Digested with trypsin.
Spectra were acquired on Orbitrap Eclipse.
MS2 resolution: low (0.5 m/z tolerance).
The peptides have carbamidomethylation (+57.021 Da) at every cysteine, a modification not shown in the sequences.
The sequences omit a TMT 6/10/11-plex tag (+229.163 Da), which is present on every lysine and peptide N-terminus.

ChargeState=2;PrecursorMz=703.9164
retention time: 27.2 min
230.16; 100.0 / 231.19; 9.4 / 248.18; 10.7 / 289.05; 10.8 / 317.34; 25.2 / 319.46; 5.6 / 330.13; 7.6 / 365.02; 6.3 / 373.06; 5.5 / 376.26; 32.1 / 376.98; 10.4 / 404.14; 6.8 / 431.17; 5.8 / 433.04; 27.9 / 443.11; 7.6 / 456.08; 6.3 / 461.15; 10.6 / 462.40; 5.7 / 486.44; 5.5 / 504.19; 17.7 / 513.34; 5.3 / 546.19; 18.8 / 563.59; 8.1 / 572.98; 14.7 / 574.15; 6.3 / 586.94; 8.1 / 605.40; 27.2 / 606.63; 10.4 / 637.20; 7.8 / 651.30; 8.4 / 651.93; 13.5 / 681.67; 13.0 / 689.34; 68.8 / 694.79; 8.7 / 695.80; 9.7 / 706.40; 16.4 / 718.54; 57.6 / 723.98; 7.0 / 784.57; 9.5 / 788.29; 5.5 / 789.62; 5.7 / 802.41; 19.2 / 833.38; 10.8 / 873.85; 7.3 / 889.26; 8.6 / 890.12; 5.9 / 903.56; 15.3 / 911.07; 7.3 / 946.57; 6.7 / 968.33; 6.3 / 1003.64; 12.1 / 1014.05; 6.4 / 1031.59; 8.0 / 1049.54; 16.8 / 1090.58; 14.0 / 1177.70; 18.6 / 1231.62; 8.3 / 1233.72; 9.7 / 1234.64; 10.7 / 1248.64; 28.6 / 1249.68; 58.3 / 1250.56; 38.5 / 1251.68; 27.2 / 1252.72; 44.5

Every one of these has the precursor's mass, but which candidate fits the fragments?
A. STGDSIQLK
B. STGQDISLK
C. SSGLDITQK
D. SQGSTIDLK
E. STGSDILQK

SSGLDITQK, candidate C. The number of matched b and y ions is 5 for A, 7 for B, 17 for C, 5 for D and 7 for E.

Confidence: confident, 99%
Assigned peaks: 689.34 b5; 718.54 y4; 376.26 y1 or a2; 605.40 y3; 317.34 b1; 802.41 b6; 903.56 b7; 1090.58 y8; 1003.64 y7; 833.38 y5; 461.15 b3; 694.79 prec-H2O++; 1031.59 b8; 443.11 b3-H2O; 404.14 b2; 946.57 y6; 486.44 y2-H2O